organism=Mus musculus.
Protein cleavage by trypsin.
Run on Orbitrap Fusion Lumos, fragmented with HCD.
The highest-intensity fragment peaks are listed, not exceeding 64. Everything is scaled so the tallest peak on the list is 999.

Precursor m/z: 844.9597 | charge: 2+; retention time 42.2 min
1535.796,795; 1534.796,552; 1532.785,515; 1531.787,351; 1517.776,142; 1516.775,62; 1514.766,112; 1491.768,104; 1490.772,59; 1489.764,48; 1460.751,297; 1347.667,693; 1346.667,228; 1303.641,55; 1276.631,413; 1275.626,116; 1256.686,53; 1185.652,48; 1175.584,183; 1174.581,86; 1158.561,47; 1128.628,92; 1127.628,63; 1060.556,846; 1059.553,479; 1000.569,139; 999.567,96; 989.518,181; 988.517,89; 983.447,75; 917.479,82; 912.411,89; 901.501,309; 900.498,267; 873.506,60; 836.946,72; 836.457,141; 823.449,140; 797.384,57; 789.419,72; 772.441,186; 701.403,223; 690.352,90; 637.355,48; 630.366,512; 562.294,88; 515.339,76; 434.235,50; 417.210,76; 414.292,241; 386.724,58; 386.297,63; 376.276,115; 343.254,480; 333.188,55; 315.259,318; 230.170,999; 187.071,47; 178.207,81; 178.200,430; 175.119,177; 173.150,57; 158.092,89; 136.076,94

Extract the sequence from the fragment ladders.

Precursor: m/z 844.9597; charge: 2+; neutral mass: 1687.905 Da.

The y ions, taken from the C-terminus, build up from water plus a proton (19.018):
y1 175.119: +156.101 = R
y3 333.188: +158.069 = a gap (could be A + S, or G + T, in either order)
y4 434.235: +101.047 = T
y 562.294: +128.059 = a gap (could be Q, or A + G, in either order)
y 690.352: +128.058 = Q
y 789.419: +99.067 = V
y 917.479: +128.060 = Q
y 988.517: +71.038 = A
y 1059.553: +71.036 = A
y 1174.581: +115.028 = D
y 1275.626: +101.045 = T
y 1346.667: +71.041 = A
Mass difference, last y ion to MH+: 342.25 = L/I with the terminal +229.16

The b series goes from the N-terminus, and its starting value is a proton (1.007):
b1 343.254: +342.247 = L/I with the terminal +229.16
b2 414.292: +71.038 = A
b3 515.339: +101.047 = T
b4 630.366: +115.027 = D
b5 701.403: +71.037 = A
b6 772.441: +71.038 = A
b7 900.498: +128.057 = Q
b8 999.567: +99.069 = V
b9 1127.628: +128.061 = Q

These steps get as far as [+229.1629]-LATDAAQVQ{128.059}T{158.069}R, leaving the gaps open. L stands for leucine or isoleucine, which have the same mass.

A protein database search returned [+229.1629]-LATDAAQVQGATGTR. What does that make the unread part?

GA weighs 128.059, for the gap of 128.059.
GT weighs 158.069, for the gap of 158.069.
The whole peptide comes to 1687.906 Da, against 1687.905 measured.

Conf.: very high, 99%
Peak annotations: 158.092 y1-NH3, 175.119 y1, 230.170 cleaved tag, 315.259 a1, 333.188 y3, 343.254 b1, 386.297 a2, 414.292 b2, 417.210 y4-NH3, 434.235 y4, 515.339 b3, 562.294 y6, 630.366 b4, 690.352 y7, 701.403 b5, 772.441 b6, 789.419 y8, 900.498 b7, 917.479 y9, 988.517 y10, 999.567 b8, 1059.553 y11, 1127.628 b9, 1174.581 y12, 1275.626 y13, 1346.667 y14